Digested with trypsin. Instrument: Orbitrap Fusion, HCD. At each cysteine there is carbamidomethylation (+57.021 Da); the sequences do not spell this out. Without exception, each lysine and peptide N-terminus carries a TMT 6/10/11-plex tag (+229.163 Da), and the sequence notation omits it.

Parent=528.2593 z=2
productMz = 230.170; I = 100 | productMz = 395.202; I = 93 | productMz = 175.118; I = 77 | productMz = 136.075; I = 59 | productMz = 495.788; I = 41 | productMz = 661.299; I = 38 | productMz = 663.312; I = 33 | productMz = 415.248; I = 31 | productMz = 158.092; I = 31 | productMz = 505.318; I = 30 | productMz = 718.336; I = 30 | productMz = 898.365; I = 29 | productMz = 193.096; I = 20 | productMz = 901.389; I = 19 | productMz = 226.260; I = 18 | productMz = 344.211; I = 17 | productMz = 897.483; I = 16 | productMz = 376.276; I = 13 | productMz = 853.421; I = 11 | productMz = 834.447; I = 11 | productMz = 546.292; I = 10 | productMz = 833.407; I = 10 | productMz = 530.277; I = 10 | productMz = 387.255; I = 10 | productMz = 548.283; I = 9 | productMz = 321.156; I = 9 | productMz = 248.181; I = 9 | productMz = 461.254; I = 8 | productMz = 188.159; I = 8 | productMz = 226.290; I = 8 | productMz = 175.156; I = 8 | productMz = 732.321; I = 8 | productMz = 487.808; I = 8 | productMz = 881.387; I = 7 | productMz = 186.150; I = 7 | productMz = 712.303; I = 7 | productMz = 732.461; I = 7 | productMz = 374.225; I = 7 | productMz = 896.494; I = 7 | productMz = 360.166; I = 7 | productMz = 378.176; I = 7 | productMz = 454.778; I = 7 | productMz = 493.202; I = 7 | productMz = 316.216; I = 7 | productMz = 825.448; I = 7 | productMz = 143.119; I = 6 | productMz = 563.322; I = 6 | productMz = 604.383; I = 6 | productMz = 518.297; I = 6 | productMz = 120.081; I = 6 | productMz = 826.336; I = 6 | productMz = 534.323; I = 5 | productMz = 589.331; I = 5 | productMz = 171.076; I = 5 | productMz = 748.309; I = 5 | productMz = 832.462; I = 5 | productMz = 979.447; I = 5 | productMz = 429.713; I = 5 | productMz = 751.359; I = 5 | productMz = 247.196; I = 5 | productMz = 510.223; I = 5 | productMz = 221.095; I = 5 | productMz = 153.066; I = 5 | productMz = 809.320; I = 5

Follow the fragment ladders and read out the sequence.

Charge 2+ and m/z 528.2593 put the neutral mass of the precursor at 1054.504 Da.

y ladder as read from the C-terminus, with water plus a proton (19.018) as the base:
y1 175.118: +156.100 = R
y3 395.202: +220.084 = perhaps G + Y (order unknown)
y4 510.223: +115.021 = D
y6 712.303: +202.080 = perhaps A + M, or T + T (order unknown)
From the last y ion to the intact peptide (MH+): 343.21 = N with the terminal +229.16

Series: b; read from: N-terminus; start: a proton (1.007):
b1 344.211: +343.204 = N with the terminal +229.16
b2 415.248: +71.037 = A
b3 546.292: +131.044 = M
b5 718.336: +172.044 = perhaps D + G (order unknown)
b6 881.387: +163.051 = Y
MH+ minus water minus the last b ion: 156.11 = R

Given the precursor mass, the b ion at 718.336 and the y ion at 395.202 break bonds that are 57.02 apart: G

Assigned peptide NAMDGYR, theoretical mass 1054.507 Da.

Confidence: confident, 99%
Peak assignments: 230.170 tag ion; 395.202 y3; 175.118 y1; 136.075 Imm-Y; 415.248 b2; 158.092 y1-NH3; 718.336 b5; 344.211 b1; 546.292 b3; 387.255 a2; 321.156 y2-NH3; 881.387 b6; 712.303 y6; 378.176 y3-NH3; 493.202 y4-NH3; 316.216 a1; 518.297 a3; 510.223 y4